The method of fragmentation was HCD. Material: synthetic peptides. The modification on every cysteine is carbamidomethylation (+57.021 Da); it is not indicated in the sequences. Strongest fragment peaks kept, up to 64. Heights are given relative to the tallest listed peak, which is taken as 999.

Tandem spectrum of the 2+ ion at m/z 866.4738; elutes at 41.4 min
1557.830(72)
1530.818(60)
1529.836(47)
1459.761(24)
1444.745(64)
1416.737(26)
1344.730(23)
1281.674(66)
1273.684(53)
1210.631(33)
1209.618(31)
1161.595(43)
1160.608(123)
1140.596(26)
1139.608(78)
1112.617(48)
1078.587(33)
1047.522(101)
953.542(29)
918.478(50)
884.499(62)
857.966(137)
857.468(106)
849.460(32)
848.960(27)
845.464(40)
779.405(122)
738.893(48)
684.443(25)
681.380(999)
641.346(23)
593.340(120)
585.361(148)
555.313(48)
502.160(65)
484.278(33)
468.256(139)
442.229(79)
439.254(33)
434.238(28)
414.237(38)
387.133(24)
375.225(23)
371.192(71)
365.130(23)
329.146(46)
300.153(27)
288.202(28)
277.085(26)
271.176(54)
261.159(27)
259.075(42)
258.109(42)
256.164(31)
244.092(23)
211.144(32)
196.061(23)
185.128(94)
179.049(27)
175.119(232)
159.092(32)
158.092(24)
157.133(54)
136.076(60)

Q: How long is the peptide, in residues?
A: Peptide length = 16 residues.

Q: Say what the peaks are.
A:
y1 175.119
y2 288.202
y5 593.340
y7 779.405
y8^2+ 468.256
y12^2+ 681.380
y13^2+ 738.893
b2 185.128
b3 256.164
b4 371.192
b5 442.229
b6 555.313
b9 953.542
b11 1139.608
b12 1210.631
b13 1281.674
b13^2+ 641.346
b14 1444.745
b15 1557.830
y1-17 158.092
y2-17 271.176
y3-17 434.238
y8-17 918.478
y9-17 1047.522
y10-17 1160.608
y11-17 1273.684
y12-17 1344.730
y13-17 1459.761
a2 157.133
a5 414.237
a15 1529.836
precursor-18^2+ 857.468
precursor-17^2+ 857.966
internal AAD 258.109
internal DAL 300.153
internal AADA 329.146
imm Y 136.076

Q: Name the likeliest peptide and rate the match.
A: LAADALLERGEAAYLR
Match probability: 99%

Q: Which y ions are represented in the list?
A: y1, y2, y5, y7, y8, y12 and y13.

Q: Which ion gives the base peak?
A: The ion y12^2+ gives the peak at m/z 681.380; it corresponds to the last 12 residues (ALLERGEAAYLR), charge 2+.